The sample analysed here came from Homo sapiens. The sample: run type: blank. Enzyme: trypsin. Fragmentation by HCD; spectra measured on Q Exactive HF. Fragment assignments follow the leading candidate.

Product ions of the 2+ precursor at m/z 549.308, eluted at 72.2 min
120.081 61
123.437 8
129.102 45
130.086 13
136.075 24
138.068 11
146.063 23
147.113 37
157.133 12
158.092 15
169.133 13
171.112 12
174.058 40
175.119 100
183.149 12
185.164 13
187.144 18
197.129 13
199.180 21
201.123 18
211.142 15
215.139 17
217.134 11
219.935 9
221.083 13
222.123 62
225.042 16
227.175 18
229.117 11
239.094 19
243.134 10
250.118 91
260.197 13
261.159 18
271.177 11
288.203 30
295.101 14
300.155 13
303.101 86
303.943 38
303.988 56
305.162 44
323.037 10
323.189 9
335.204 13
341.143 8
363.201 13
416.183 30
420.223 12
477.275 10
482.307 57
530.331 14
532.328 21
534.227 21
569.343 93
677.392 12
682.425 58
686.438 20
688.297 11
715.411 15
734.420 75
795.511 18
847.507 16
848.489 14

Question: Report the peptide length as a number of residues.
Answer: 9 residues in total.

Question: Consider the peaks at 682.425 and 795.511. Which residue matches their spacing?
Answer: The residue matching the gap of 113.086 is leucine or isoleucine (L/I), residue mass 113.084.

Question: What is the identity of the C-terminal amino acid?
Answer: That is arginine (R).

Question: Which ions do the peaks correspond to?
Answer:
175.12 y1 +R
288.20 y2 +L
482.31 y4 +PP
569.34 y5 +S
682.43 y6 +L
795.51 y7 +L
174.06 b1 +(ac)-M
303.10 b2 +E
416.18 b3 +L
158.09 y1-NH3
271.18 y2-NH3
146.06 a1

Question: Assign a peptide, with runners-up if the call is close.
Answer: (ac)-MELLSPPLR
How sure: near certain, 99%

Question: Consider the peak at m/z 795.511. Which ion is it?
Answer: mz=795.511; ion=y7; description=the last 7 residues (LLSPPLR), charge 1+

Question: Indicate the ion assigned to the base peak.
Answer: For m/z 175.119, the assignment is y1: the last residue (R), charge 1+.